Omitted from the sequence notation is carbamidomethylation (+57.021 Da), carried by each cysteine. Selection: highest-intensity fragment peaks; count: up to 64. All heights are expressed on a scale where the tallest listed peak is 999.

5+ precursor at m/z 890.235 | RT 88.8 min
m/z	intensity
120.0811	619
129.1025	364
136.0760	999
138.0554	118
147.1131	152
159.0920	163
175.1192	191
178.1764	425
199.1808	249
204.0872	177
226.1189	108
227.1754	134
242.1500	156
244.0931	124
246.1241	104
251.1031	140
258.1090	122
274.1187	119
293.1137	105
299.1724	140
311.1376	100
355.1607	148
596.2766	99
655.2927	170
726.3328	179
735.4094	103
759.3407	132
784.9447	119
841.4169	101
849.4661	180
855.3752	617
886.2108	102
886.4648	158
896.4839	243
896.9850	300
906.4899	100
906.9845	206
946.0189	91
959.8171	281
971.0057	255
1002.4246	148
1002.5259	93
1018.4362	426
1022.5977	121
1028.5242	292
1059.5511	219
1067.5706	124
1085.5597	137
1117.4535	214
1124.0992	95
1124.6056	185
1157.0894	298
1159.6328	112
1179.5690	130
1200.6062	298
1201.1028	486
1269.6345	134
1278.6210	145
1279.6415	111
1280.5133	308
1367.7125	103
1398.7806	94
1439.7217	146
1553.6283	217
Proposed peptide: HFANANAEYFAADYESAEQALNEVPKDLNRYTAESVTAVK
Conf.: highly likely
Mods: none
Theoretical neutral mass: 4446.1040 Da
Intensity explained: 39%
Backbone bonds with an ion: 10 of 39
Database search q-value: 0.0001
Observed mass: 4446.139 Da
Order not shown by the fragments: H1-N6, F10-Q19, N22-E23, P25-V39
Ion assignments: 120.0811 (F immonium) | 129.1025 (y1-18) | 136.0760 (Y immonium) | 147.1131 (y1) | 258.1090 (int AAD) | 299.1724 (int ALN) | 355.1607 (b7-17^2) | 655.2927 (b6) | 726.3328 (b7) | 855.3752 (b8) | 896.4839 (y16^2) | 896.9850 (y16^2 M+1) | 946.0189 (y17^2) | 1018.4362 (b9) | 1067.5706 (y19^2) | 1124.0992 (y20^2) | 1124.6056 (y20^2 M+1) | 1159.6328 (y21^2)

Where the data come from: Proteolysis was carried out with trypsin. Measured on Orbitrap Fusion Lumos (HCD).